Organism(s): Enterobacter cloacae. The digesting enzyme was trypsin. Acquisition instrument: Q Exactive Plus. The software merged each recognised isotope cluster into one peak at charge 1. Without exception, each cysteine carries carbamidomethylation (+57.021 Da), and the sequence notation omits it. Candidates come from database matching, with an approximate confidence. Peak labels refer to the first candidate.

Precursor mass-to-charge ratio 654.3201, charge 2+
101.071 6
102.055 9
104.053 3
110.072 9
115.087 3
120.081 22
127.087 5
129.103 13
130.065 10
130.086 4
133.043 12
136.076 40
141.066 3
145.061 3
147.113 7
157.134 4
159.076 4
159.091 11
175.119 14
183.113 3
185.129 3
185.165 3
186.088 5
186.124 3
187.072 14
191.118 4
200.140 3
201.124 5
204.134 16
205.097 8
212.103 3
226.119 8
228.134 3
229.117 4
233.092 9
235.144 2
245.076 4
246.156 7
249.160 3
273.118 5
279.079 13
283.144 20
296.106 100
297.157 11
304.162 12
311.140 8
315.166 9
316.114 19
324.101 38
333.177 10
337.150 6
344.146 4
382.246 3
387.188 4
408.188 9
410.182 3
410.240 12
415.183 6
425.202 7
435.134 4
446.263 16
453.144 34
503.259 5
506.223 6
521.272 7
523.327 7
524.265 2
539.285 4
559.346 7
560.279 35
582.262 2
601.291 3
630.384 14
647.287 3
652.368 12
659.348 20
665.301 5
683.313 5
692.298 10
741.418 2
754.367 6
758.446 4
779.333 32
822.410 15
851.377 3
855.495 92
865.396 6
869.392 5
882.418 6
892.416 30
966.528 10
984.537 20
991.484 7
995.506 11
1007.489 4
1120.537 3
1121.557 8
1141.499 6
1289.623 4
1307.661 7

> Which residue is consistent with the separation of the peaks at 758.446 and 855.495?
The match is proline (P): gap 97.049, residue mass 97.053.

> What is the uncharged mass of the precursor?
It comes to 1306.626 Da, via (m/z − 1.00728) × 2.

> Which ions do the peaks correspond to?
147.113 y1 +K | 204.134 y2 +G | 333.177 y3 +E | 446.263 y4 +L | 559.346 y5 +L | 630.384 y6 +A | 758.446 y7 +Q | 855.495 y8 +P | 984.537 y9 +E | 324.101 b2 +CY | 453.144 b3 +E | 129.103 y1-H2O | 130.086 y1-NH3 | 186.124 y2-H2O | 315.166 y3-H2O | 741.418 y7-NH3 | 966.528 y9-H2O | 435.134 b3-H2O | 133.043 a1 | 296.106 a2 | 157.134 int. AL-CO | 159.076 int. EG-CO | 185.129 int. AL | 187.072 int. EG | 226.119 int. PQ | 297.157 int. PQA | 410.240 int. PQAL | 523.327 int. PQALL | 652.368 int. PQALLE | 101.071 imm Q | 102.055 imm E | 136.076 imm Y

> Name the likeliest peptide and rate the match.
CYEPQALLEGK
Probability correct: 0.99
Lower-ranked matches: none in contention

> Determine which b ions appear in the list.
b2 and b3.